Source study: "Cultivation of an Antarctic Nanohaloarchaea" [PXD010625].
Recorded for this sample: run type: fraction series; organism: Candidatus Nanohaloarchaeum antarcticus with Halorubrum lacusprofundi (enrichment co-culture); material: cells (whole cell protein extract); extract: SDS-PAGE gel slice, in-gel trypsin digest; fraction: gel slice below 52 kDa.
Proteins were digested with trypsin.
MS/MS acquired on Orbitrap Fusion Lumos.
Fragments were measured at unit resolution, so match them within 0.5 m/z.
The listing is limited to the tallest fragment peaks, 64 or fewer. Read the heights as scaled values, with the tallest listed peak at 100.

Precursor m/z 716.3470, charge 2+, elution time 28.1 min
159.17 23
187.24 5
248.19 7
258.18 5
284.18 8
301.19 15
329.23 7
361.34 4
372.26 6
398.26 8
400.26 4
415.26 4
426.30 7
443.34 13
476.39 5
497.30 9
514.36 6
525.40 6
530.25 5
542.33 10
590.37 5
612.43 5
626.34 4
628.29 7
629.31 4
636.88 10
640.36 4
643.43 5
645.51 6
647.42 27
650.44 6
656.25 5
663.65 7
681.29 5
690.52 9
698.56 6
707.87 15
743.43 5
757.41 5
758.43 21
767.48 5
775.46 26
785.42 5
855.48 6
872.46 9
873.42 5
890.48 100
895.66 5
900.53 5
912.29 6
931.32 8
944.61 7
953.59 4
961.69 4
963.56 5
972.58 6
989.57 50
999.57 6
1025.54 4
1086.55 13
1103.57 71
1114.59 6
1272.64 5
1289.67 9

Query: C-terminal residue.
Lysine, K.

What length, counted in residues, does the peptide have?
13 residues in total.

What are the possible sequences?
1. AAWNVDQGNDITK | very strong

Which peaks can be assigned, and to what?
y(8) (890.48) | y(10) (1103.57) | y(9) (989.57) | y(6) (647.42) | y(7) (775.46) | imm. W (159.17) | y(7)-NH3 (758.43) | a(3) (301.19) | y(10)-NH3 (1086.55) | b(4) (443.34) | b(5) (542.33) | y(8)-H2O (872.46) | y(11) (1289.67) | b(4)-NH3 (426.30) | b(3) (329.23) | y(2) (248.19) | y(9)-NH3 (972.58) | a(5) (514.36) | y(11)++ (645.51) | b(5)-NH3 (525.40) | y(4) (476.39) | y(5) (590.37) | b(7) (785.42) | y(11)-NH3 (1272.64) | b(7)-H2O (767.48) | y(3) (361.34) | a(4) (415.26) | b(6)-NH3 (640.36)